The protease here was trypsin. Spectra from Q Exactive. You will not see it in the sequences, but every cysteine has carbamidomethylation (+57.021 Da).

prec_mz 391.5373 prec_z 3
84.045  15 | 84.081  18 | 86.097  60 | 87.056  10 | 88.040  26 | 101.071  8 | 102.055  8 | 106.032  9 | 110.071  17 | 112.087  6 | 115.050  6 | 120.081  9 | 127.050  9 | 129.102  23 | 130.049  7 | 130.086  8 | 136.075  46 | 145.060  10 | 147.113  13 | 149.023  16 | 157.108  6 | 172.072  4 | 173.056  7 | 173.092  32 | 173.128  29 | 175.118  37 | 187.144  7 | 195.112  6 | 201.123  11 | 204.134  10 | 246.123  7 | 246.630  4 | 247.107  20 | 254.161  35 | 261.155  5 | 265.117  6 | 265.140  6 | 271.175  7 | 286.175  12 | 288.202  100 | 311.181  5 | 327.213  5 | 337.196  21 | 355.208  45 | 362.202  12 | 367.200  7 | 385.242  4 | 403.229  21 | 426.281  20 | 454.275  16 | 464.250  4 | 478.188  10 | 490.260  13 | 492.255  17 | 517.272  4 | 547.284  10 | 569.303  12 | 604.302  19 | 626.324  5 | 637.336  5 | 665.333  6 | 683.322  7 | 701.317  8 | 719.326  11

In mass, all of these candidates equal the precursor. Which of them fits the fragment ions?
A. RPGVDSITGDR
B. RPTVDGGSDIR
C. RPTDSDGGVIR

B; RPTVDGGSDIR. The number of matched b and y ions is 3 for A, 12 for B and 4 for C.

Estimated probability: 0.99
Assignments: imm L/I = 86.097, int GG-CO = 87.056, imm D = 88.040, imm R-NH3 = 112.087, int GG = 115.050, int GS-H2O = 127.050, int GS = 145.060, y1-H2O = 157.108, int DG = 173.056, int TV-CO = 173.128, y1 = 175.118, int TV = 201.123, b2 = 254.161, y5-H2O²⁺ = 265.140, y2-NH3 = 271.175, y2 = 288.202, a3 = 327.213, b3-H2O = 337.196, b3 = 355.208, y3 = 403.229, a4 = 426.281, b4 = 454.275, y4 = 490.260, y5 = 547.284, b5 = 569.303, y6 = 604.302, b6 = 626.324, b7-H2O = 665.333, y7-H2O = 701.317, y7 = 719.326